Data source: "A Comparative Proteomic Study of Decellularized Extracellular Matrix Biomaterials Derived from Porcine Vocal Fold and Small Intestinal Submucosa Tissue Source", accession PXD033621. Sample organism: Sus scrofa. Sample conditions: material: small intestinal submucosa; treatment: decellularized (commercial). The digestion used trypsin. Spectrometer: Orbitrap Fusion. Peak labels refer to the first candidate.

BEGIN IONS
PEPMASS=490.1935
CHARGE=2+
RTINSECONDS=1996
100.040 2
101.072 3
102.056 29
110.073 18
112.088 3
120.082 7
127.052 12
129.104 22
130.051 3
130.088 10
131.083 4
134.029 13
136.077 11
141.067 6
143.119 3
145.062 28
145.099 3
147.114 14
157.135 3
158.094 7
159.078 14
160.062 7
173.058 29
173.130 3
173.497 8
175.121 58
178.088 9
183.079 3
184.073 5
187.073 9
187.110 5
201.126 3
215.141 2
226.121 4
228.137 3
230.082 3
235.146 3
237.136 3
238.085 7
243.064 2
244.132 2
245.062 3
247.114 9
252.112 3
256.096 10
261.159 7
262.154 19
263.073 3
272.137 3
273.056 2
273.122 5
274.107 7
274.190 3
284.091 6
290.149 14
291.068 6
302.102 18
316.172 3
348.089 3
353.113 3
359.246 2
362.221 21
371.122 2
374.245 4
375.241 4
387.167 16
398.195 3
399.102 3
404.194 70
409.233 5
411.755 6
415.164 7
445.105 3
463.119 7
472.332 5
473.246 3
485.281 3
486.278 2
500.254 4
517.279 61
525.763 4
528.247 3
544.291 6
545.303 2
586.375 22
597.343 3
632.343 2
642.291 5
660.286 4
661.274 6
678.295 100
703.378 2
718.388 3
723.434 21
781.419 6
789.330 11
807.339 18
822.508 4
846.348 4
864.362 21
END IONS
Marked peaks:
y1 +R 175.121
y2 +D 290.149
y3 +N 404.194
y4 +I 517.279
y5 +C(+58.01) 678.295
y6 +E 807.339
y7 +G 864.362
b2 +N(+0.98)G 173.058
b3 +E 302.102
b4 +C(+58.01) 463.119
y1-NH3 158.094
y2-H2O 272.137
y2-NH3 273.122
y3-NH3 387.167
y4-NH3 500.254
y5-H2O 660.286
y5-NH3 661.274
y6-H2O 789.330
y7-H2O 846.348
b3-H2O 284.091
b4-H2O 445.105
a2 145.062
a3 274.107
int(GE-CO) 159.078
int(GE) 187.073
int(IN) 228.137
int(EC(+58.01)-CO) 263.073
int(EC(+58.01)-H2O) 273.056
int(EC(+58.01)) 291.068
int(GEC(+58.01)) 348.089
imm(E) 102.056
imm(R-NH3) 112.088
Best candidate: N(+0.98)GEC(+58.01)INDR (firm)
Modifications: deamidation on N1 and carboxymethylation on C4
Intensity explained: 58%
Backbone bonds with an ion: 7 of 7
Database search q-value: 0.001
Observed mass: 978.372 Da